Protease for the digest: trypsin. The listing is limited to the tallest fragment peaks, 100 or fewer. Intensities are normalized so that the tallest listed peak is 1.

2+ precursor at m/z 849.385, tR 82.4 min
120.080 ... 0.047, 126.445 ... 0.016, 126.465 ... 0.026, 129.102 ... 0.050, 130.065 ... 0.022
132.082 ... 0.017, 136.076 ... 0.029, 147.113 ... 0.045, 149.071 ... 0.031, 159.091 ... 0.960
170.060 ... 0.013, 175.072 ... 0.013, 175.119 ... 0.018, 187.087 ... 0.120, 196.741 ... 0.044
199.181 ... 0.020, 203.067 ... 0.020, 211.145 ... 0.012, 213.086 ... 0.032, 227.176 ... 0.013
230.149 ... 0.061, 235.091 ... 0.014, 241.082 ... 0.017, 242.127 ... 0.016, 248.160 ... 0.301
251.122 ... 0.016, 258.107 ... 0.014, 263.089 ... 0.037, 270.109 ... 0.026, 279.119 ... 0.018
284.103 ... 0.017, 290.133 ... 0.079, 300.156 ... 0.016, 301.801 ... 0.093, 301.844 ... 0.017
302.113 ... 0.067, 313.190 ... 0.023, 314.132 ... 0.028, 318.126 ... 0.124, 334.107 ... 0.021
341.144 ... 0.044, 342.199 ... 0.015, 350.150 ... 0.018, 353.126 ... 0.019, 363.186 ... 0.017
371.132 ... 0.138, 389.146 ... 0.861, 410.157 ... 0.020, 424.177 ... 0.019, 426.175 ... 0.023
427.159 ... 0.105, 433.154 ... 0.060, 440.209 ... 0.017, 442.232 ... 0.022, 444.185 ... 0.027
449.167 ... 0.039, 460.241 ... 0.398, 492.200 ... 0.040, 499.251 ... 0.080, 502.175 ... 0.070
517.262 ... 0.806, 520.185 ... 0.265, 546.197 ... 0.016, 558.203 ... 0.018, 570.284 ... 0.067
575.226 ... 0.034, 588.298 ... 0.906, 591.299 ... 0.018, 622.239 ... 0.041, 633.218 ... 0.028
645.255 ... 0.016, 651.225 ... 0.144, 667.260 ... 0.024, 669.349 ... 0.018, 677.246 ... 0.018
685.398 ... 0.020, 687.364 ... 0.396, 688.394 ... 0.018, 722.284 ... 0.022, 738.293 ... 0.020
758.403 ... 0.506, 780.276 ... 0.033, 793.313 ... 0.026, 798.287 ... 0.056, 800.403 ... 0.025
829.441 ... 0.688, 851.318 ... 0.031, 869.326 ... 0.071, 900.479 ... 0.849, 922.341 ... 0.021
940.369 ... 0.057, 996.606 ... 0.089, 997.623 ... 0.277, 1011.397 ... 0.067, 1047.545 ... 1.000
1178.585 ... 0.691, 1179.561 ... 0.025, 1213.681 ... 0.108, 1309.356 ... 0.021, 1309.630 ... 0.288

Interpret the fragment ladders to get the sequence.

At charge 2+, a precursor m/z of 849.385 gives a neutral mass of 1696.755 Da.

y ladder from the C-terminus, baseline water + proton = 19.018:
y1 147.113: +128.095 = K
y2 248.160: +101.047 = T
y3 363.186: +115.026 = D
y4 460.241: +97.055 = P
y5 517.262: +57.021 = G
y6 588.298: +71.036 = A
y7 687.364: +99.066 = V
y8 758.403: +71.039 = A
y9 829.441: +71.038 = A
y10 900.479: +71.038 = A
y11 1047.545: +147.066 = F
y12 1178.585: +131.040 = M
y13 1309.630: +131.045 = M
Last y ion to whole peptide (MH+): 388.13 = an unresolved gap

b-ion series, N-terminus onward, starting at 1.007 (a proton):
b2 203.067: +202.060 = a gap, perhaps A + M, or D + S
b3 389.146: +186.079 = W
b4 520.185: +131.039 = M
b5 651.225: +131.040 = M
b6 798.287: +147.062 = F
b7 869.326: +71.039 = A
b8 940.369: +71.043 = A
b9 1011.397: +71.028 = A

From these steps alone: {202.060}WMMFAAAVAGPDTK.

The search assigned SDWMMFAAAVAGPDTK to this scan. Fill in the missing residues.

202.060: SD, 202.059 by calculation
Whole peptide: calculated 1696.759 Da, measured 1696.755.

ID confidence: very high
Ions assigned: y1 147.113; y2 248.160; y3 363.186; y4 460.241; y5 517.262; y6 588.298; y7 687.364; y8 758.403; y9 829.441; y10 900.479; y11 1047.545; y12 1178.585; y13 1309.630; b2 203.067; b3 389.146; b4 520.185; b5 651.225; b6 798.287; b7 869.326; b8 940.369; b9 1011.397; y1-H2O 129.102; y2-H2O 230.149; y4-H2O 442.232; y5-H2O 499.251; y6-H2O 570.284; y7-H2O 669.349; b3-H2O 371.132; b4-H2O 502.175; b5-H2O 633.218; b6-H2O 780.276; b7-H2O 851.318; a2 175.072; internal-PD 213.086; internal-MM-CO 235.091; internal-MM 263.089; internal-GPD 270.109; internal-WM-CO 290.133; internal-DW 302.113; internal-PDT 314.132; internal-WM 318.126; internal-AGPD 341.144; internal-MFA 350.150; internal-MMF 410.157; internal-DWM 433.154; internal-WMM 449.167; F immonium 120.080; W immonium 159.091